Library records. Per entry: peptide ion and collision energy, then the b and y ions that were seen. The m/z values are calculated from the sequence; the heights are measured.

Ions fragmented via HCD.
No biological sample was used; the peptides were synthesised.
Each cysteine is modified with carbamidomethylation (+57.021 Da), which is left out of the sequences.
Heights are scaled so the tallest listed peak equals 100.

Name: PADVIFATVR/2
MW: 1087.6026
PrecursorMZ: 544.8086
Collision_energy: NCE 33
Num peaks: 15
169.097 41 b2
175.119 14 y1
274.187 3 y2
284.124 100 b3
375.235 7 y3
383.193 54 b4
446.272 22 y4
496.277 9 b5
593.341 83 y5
643.345 2 b6
706.425 84 y6
714.382 1 b7
805.493 32 y7
920.520 75 y8
991.557 58 y9

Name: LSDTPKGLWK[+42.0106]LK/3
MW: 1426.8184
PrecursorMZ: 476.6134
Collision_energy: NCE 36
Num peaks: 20
147.113 42 y1
201.123 17 b2
260.197 35 y2
316.150 2 b3
417.198 2 b4
430.302 39 y3
457.795 31 y7(2+)
506.321 79 y8(2+)
556.845 23 y9(2+)
614.358 4 y10(2+)
616.382 37 y4
657.874 33 y11(2+)
699.367 12 b7
729.466 10 y5
786.487 100 y6
812.451 2 b8
914.582 32 y7
1011.635 41 y8
1112.683 2 y9
1168.636 2 b10

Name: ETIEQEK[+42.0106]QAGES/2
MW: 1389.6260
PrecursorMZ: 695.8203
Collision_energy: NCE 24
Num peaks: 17
106.050 11 y1
235.092 25 y2
292.114 57 y3
344.182 15 b3
363.151 87 y4
473.224 22 b4
491.210 73 y5
514.748 61 b8(2+)
550.267 76 b9(2+)
578.778 62 b10(2+)
601.283 31 b5
643.299 59 b11(2+)
730.325 61 b6
900.431 84 b7
1028.490 100 b8
1099.527 99 b9
1156.548 30 b10

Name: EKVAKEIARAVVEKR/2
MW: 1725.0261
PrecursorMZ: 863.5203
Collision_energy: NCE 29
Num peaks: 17
175.119 65 y1
303.214 100 y2
357.213 9 b3
428.250 5 b4
521.330 5 y9(2+)
531.325 4 y4
556.345 4 b5
649.899 5 y11(2+)
685.417 8 y12(2+)
701.430 9 y6
776.464 11 b14(2+)
798.999 28 y14(2+)
1025.610 5 b9
1041.653 3 y9
1195.716 6 b11
1423.827 62 b13
1551.922 40 b14

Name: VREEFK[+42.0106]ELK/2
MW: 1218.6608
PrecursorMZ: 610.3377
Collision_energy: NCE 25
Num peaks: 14
147.113 32 y1
256.177 4 b2
260.197 62 y2
389.239 5 y3
416.222 4 b6(2+)
480.743 18 b7(2+)
514.262 6 b4
537.285 4 b8(2+)
661.330 6 b5
706.413 5 y5
831.436 17 b6
960.479 100 b7
964.499 12 y7
1073.563 61 b8

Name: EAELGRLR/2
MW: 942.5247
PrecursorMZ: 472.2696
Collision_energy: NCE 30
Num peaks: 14
175.119 47 y1
201.087 31 b2
251.166 4 y4(2+)
288.203 16 y2
307.708 75 y5(2+)
330.130 22 b3
372.230 17 y6(2+)
407.748 100 y7(2+)
501.326 15 y4
614.410 15 y5
656.336 21 b6
743.452 10 y6
769.420 14 b7
814.489 4 y7

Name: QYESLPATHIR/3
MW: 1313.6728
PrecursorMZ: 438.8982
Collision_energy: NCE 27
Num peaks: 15
175.119 4 y1
213.135 3 y3(2+)
263.658 4 y4(2+)
288.203 5 y2
292.129 2 b2
299.177 3 y5(2+)
347.703 100 y6(2+)
404.245 7 y7(2+)
425.262 11 y3
447.761 4 y8(2+)
512.283 3 y9(2+)
526.310 21 y4
597.347 19 y5
694.399 41 y6
894.516 1 y8

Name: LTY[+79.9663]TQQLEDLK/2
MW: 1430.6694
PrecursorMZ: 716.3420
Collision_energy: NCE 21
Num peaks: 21
147.113 22 y1
215.139 52 b2
260.197 46 y2
375.224 32 y3
458.169 39 b3
504.266 42 y4
559.216 25 b4
609.276 26 y9(2+)
617.350 42 y5
659.800 100 y10(2+)
687.275 25 b5
745.409 36 y6
815.333 25 b6
873.468 34 y7
928.418 22 b7
974.515 49 y8
1057.460 18 b8
1172.487 38 b9
1217.545 93 y9
1285.571 12 b10
1318.593 7 y10

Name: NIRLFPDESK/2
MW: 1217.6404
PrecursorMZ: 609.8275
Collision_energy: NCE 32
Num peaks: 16
147.113 39 y1
228.134 7 b2
234.145 89 y2
363.187 29 y3
384.235 14 b3
478.214 7 y4
493.259 4 b8(2+)
497.319 11 b4
575.267 39 y5
644.388 64 b5
722.336 7 y6
835.420 7 y7
856.468 100 b7
985.510 75 b8
991.521 7 y8
1072.542 29 b9

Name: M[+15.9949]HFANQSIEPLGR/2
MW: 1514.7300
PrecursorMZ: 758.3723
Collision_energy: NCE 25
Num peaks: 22
175.119 13 y1
232.140 13 y2
285.102 100 b2
345.224 4 y3
432.170 47 b3
442.277 91 y4
503.207 33 b4
571.320 44 y5
617.250 15 b5
684.404 15 y6
684.855 24 y12(2+)
745.309 18 b6
771.436 38 y7
832.341 9 b7
899.495 20 y8
945.425 13 b8
1013.537 38 y9
1074.467 45 b9
1084.575 71 y10
1231.643 100 y11
1284.604 5 b11
1368.702 2 y12